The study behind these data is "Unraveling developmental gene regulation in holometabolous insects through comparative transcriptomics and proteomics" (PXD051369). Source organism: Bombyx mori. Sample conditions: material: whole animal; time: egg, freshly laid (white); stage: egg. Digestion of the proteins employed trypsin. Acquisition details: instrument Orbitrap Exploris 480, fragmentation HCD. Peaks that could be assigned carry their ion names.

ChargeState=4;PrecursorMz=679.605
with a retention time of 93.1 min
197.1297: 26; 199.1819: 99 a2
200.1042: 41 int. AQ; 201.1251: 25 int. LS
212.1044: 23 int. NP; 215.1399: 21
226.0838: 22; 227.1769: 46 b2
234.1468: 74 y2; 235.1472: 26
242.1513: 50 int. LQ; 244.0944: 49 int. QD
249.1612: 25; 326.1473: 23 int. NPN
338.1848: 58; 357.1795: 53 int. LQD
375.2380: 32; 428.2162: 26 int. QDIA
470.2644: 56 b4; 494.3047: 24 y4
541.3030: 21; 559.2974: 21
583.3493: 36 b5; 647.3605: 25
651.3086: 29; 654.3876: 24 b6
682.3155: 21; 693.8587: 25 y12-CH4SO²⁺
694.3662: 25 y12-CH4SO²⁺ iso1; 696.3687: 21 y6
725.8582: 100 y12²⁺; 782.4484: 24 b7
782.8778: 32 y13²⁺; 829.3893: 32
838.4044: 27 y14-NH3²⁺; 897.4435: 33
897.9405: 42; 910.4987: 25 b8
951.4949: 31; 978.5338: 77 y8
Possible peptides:
1. ILQDIAQQLQNPNNM(+15.99)PK(+57.02)SDFLSK | medium, 65%
2. ILQDIAQQLQNP(+15.99)NNMPK(+57.02)SDFLSK | very low, 5%
Precursor neutral mass: 2714.391 Da